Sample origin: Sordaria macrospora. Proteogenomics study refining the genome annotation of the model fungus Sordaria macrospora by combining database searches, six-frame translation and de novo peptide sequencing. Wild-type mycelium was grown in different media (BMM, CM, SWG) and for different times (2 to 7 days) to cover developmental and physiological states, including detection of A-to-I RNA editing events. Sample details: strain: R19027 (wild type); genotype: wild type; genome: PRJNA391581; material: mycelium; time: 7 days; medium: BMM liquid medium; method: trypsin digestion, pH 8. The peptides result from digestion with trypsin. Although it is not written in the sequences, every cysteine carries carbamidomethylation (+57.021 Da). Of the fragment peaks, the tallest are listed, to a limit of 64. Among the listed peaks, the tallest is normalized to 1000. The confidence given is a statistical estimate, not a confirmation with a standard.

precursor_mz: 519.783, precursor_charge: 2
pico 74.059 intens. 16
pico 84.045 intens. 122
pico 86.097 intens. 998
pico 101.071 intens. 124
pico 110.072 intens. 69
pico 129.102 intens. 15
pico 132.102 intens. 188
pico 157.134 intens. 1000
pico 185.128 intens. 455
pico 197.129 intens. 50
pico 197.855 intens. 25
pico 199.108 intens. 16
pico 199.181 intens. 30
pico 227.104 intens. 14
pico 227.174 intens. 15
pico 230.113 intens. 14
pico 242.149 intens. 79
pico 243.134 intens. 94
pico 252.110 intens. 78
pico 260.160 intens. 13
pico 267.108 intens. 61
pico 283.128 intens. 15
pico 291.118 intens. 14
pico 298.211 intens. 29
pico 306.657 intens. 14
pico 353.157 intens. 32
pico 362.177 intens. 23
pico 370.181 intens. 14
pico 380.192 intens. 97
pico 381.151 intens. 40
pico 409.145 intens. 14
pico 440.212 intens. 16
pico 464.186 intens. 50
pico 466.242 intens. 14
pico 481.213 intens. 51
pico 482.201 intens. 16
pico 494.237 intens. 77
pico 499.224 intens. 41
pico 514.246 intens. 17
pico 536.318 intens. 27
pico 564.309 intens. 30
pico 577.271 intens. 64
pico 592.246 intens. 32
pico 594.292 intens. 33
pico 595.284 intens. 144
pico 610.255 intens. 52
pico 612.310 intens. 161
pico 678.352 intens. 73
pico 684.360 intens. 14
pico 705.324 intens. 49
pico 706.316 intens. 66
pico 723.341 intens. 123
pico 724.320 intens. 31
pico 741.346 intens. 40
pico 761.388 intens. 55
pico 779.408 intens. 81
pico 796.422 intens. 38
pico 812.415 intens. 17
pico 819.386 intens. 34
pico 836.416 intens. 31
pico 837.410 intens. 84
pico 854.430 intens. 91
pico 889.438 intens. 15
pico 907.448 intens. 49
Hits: {"ALIEHNTQI": "99%"}
Mods: none
Chemical formula: C45H75N13O15
Theoretical neutral mass: 1037.5506 Da
Intensity explained: 88%
Cleavages seen: 7 of 8
Source protein: ATP citrate synthase (acl2, A0A8S8ZNP2)
Neutral mass: 1037.551 Da
Matched peaks: 74.059 = Imm-T, 84.045 = Imm-E-H2O, 86.097 = Imm-L/I, 101.071 = Imm-Q, 110.072 = Imm-H, 132.102 = y1, 157.134 = a2, 185.128 = b2, 199.181 = int. LI-CO, 227.174 = int. LI, 230.113 = int. TQ, 242.149 = y2-H2O, 243.134 = y2-NH3, 252.110 = int. HN, 260.160 = y2, 267.108 = int. EH, 298.211 = b3, 306.657 = y5 2+, 353.157 = int. HNT, 362.177 = y6-H2O 2+, 380.192 = int. IEH, 381.151 = int. EHN, 481.213 = int. HNTQ, 482.201 = int. EHNT, 494.237 = int. IEHN, 536.318 = a5, 564.309 = b5, 594.292 = y5-H2O, 595.284 = y5-NH3, 612.310 = y5, 678.352 = b6, 723.341 = y6-H2O, 724.320 = y6-NH3, 741.346 = y6, 761.388 = b7-H2O, 779.408 = b7, 836.416 = y7-H2O, 837.410 = y7-NH3, 854.430 = y7, 889.438 = b8-H2O, 907.448 = b8